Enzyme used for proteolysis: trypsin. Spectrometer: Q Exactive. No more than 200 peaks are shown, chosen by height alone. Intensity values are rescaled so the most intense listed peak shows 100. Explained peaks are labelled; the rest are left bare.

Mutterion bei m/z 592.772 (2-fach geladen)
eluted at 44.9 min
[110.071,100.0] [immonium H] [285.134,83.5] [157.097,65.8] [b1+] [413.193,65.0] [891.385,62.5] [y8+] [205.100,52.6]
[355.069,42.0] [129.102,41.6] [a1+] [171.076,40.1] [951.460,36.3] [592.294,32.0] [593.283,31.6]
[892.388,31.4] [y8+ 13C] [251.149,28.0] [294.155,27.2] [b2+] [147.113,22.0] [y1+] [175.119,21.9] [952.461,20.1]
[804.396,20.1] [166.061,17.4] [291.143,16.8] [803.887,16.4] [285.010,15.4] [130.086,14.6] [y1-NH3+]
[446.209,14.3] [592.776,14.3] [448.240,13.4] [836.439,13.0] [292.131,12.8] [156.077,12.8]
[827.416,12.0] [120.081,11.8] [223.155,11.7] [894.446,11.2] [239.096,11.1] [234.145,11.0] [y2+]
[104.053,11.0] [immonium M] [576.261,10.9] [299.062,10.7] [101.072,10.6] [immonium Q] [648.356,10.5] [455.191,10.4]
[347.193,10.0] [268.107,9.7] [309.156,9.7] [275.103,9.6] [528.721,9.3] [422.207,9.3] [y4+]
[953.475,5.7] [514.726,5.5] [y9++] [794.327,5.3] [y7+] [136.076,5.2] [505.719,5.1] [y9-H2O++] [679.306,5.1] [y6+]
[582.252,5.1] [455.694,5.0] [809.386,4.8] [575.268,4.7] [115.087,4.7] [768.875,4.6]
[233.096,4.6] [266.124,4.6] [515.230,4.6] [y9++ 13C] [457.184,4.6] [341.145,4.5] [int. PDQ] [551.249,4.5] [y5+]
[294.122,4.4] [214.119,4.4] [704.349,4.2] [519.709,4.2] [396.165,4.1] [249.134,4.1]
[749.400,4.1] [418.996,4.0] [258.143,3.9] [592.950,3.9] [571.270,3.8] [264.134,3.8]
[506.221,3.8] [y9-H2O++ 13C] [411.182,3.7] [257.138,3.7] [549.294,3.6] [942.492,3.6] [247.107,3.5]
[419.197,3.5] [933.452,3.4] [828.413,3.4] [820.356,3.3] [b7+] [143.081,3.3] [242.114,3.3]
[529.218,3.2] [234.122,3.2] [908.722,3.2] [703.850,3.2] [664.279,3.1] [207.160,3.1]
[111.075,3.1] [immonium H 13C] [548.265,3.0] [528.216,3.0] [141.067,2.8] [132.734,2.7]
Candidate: (+43.01)-LHPDQEGMSK (90%)
Mods: carbamylation on the N-terminus
Chemical formula: C48H77N15O18S
Calculated mass: 1183.5292 Da
Bonds covered: 9 of 9
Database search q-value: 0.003
Measured neutral mass: 1183.529 Da
Order not fixed by the main ion series: none